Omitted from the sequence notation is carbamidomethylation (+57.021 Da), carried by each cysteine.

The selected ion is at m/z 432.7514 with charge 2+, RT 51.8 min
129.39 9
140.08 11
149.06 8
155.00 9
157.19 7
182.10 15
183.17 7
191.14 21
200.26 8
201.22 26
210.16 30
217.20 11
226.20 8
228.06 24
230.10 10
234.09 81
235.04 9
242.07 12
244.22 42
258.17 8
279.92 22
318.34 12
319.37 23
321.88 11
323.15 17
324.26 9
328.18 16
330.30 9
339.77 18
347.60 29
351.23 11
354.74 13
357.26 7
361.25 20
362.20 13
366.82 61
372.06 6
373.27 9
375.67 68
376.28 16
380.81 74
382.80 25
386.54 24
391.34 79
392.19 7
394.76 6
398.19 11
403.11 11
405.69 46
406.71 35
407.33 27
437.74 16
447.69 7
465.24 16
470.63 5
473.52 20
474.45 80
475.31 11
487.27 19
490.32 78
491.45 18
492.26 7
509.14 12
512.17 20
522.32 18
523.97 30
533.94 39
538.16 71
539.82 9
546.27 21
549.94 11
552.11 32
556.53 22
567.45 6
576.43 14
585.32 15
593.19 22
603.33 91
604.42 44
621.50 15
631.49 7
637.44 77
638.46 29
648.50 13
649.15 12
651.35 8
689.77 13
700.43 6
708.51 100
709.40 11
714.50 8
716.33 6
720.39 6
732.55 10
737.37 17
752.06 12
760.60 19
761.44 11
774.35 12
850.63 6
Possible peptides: {"(+27.99)-KAFVFPK": 0.80, "K(+27.99)AFVFPK": 0.05}
Too few site-determining ions to place the modification firmly.
Taxon: Homo sapiens
Interpreted peaks for the first candidate: 244.22 (y2+), 391.34 (y3+), 490.32 (y4+), 637.44 (y5+), 319.37 (y5++), 708.51 (y6+), 157.19 (b1+), 474.45 (b4+), 621.50 (b5+), 226.20 (y2-H2O+), 373.27 (y3-H2O+), 210.16 (b2-H2O+), 357.26 (b3-H2O+), 700.43 (b6-H2O+), 200.26 (a2+), 392.19 (y3+ iso1), 475.31 (b4+ iso1), 491.45 (y4+ iso1), 638.46 (y5+ iso1), 709.40 (y6+ iso1)

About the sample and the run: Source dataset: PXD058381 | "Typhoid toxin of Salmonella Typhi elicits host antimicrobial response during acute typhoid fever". The sample analysed here came from Homo sapiens. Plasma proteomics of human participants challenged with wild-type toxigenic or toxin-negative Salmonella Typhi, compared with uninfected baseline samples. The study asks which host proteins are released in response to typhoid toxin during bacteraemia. Conditions of this sample: material: blood plasma, immunodepleted of 14 abundant proteins. The proteins were cleaved with trypsin. The fragmentation method was CID, and the measurements were made on LTQ Orbitrap Elite. Fragment tolerance: 0.5 m/z.